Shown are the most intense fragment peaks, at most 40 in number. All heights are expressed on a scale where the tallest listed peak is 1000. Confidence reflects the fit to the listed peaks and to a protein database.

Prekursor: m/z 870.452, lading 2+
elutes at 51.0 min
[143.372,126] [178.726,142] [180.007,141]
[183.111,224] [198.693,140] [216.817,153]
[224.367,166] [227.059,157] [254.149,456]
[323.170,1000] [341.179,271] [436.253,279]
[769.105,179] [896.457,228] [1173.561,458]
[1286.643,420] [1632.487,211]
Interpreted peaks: b2+ = 183.111 | b3+ = 254.149 | b4-H2O+ = 323.170 | b4+ = 341.179 | b5-H2O+ = 436.253 | y7+ = 896.457 | y9+ = 1173.561 | y10+ = 1286.643
Rank 1: [+26.0157]-VGASILNYFVYNTPR (prob. 40%)
Precursor neutral mass: 1738.889 Da

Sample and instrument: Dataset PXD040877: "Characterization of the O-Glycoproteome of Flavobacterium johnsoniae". Organism: Flavobacterium johnsoniae UW101. Sample details: strain: UW101; material: soluble fraction; extract: SDS-PAGE gel bands, trypsin digest. The proteins underwent trypsin digestion. The instrument in this experiment was Orbitrap Fusion Lumos.